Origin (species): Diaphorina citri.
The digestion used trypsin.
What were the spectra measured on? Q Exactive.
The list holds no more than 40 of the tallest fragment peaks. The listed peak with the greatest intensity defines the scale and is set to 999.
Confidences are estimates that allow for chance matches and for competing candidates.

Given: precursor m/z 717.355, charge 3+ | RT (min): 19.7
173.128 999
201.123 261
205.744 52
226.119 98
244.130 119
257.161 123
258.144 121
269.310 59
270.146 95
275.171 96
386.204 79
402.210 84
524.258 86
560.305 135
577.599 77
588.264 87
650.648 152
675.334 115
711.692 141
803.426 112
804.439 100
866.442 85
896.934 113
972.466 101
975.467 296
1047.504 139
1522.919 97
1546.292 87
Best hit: SISADKADTTIEDKDGVEQK
Est. probability: 90%
Calculated mass: 2149.0386 Da
Cleavages seen: 6 of 19
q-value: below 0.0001
Taxon: Diaphorina citri
Order not fixed by the main ion series: S1-I2, S3-I11, E12-D13, G16-E18, Q19-K20
Fragment matches:
- 173.128: a2
- 201.123: b2
- 244.130: internal DK
- 257.161: y2-H2O
- 258.144: y2-NH3
- 270.146: b3-H2O
- 275.171: y2
- 386.204: y3-H2O
- 402.210: y7²⁺
- 524.258: y9²⁺
- 560.305: y5
- 650.648: y18³⁺
- 675.334: y6
- 803.426: y7
- 972.466: b10-H2O
- 975.467: y18²⁺
- 1047.504: y9